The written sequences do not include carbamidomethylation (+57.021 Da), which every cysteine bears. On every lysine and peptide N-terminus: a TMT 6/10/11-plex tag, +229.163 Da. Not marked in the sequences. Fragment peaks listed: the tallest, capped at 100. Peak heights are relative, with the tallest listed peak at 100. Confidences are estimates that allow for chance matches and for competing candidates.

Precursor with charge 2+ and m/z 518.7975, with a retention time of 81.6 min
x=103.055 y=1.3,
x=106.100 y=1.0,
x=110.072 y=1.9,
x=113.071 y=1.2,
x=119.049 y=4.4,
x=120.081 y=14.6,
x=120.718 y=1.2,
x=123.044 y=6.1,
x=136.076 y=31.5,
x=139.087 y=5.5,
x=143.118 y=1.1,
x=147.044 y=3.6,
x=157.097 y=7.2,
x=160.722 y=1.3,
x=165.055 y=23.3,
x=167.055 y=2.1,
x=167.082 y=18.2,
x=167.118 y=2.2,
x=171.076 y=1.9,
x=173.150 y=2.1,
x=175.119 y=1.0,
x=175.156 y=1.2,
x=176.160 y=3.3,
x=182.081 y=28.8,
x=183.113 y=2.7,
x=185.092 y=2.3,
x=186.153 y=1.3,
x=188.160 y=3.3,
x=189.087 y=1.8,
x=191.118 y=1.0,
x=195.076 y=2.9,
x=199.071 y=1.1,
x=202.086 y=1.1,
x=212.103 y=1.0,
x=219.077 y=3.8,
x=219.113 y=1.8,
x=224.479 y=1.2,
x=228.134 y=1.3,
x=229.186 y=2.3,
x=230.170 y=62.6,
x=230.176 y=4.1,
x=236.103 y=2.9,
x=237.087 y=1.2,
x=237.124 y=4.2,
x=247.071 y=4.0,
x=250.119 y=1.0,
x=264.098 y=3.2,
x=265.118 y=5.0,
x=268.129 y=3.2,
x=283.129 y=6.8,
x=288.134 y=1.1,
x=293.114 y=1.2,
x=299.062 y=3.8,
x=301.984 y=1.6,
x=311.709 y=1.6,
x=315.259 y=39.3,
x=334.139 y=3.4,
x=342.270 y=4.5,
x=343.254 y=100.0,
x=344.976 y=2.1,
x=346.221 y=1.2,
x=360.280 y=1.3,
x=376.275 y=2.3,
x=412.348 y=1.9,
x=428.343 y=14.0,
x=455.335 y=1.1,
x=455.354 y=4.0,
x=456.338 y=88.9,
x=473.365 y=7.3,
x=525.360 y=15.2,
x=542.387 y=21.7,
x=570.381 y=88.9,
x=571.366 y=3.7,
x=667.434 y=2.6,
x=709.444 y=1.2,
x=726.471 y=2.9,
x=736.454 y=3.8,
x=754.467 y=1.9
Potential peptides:
  LLNPSTY (confidence 95%)
PTMs: only the fixed ones
Precursor error: +0.1 ppm
Cleavages seen: 6 of 6
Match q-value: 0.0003
Termini: one end was not made by the enzyme
Peak labels: 136.076 [imm(Y)]; 157.097 [int(PS-CO)]; 167.082 [int(PS-H2O)]; 171.076 [int(ST-H2O)]; 182.081 [y(1)]; 185.092 [int(PS)]; 189.087 [int(ST)]; 212.103 [int(NP)]; 228.134 [int(LN)]; 230.170 [intact tag]; 265.118 [y(2)-H2O]; 283.129 [y(2)]; 315.259 [a(1)]; 343.254 [b(1)]; 428.343 [a(2)]; 456.338 [b(2)]; 542.387 [a(3)]; 570.381 [b(3)]; 667.434 [b(4)]; 726.471 [a(5)]; 736.454 [b(5)-H2O]; 754.467 [b(5)]

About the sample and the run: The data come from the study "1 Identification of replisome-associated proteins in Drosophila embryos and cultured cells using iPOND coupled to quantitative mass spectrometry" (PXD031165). The sample was taken from Drosophila melanogaster. Digested with trypsin. Fragmentation: HCD.